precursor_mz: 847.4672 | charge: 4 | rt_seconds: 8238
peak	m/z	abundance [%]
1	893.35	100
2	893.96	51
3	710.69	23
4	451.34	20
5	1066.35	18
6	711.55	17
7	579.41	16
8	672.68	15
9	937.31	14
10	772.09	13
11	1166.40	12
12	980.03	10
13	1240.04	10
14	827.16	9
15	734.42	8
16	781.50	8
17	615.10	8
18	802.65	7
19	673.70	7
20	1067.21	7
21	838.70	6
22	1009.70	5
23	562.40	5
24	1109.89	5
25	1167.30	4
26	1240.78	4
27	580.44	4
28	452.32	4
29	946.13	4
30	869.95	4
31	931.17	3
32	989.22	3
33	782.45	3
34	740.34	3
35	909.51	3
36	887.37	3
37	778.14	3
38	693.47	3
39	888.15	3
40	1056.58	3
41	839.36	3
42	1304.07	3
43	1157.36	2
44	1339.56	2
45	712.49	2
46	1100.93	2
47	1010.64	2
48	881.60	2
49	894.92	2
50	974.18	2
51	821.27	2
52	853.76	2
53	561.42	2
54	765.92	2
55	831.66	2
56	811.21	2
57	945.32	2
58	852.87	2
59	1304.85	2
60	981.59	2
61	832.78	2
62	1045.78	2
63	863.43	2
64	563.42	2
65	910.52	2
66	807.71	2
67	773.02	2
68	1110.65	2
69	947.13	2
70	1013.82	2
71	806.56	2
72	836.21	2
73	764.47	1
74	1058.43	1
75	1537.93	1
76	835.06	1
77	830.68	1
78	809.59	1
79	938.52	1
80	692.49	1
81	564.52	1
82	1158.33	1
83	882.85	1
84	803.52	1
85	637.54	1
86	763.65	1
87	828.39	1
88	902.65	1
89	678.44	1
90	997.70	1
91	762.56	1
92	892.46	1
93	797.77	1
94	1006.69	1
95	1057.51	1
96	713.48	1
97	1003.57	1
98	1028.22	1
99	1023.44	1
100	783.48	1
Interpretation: [+304.2071]-AVTGYK[+304.2071]DPYTGQQISLFQAMQK[+304.2071], probability 99%
Molecular formula: C135[13C]21H247N31[15N]6O43S
Calculated monoisotopic mass: 3385.8526 Da
Mass error: -3.8 ppm
Bonds covered: 14 of 21
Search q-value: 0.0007
Measured neutral mass: 3385.840 Da
Assignments: 451.34 y1, 452.32 y1 M+1, 561.42 y2-H2O, 562.40 y2-NH3, 563.42 y2-NH3 M+1, 579.41 y2, 580.44 y2 M+1, 615.10 b6²⁺, 672.68 b7²⁺, 693.47 y3-NH3, 710.69 y3, 781.50 y4, 782.45 y4 M+1, 802.65 b9²⁺, 881.60 b11²⁺, 893.35 b19³⁺, 909.51 y5, 910.52 y5 M+1, 974.18 y14²⁺, 1009.70 b13²⁺, 1056.58 y6, 1057.51 y6 M+1, 1066.35 b14²⁺, 1109.89 b15²⁺, 1166.40 b16²⁺, 1240.04 b17²⁺

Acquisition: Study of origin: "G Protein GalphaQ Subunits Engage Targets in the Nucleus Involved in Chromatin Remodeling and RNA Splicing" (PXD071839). This one is from Homo sapiens. Sample conditions: strain: HEK293A; material: cells; extract: streptavidin pulldown of biotinylated proteins; multiplexed conditions: Galphaq(Q209L)-TurboID, Galphaq(wild type)-TurboID, TurboID-CaaX control. The proteins underwent trypsin digestion. Instrument: Orbitrap Fusion; fragmentation: CID. Expect fragment mass errors of up to 0.5 m/z.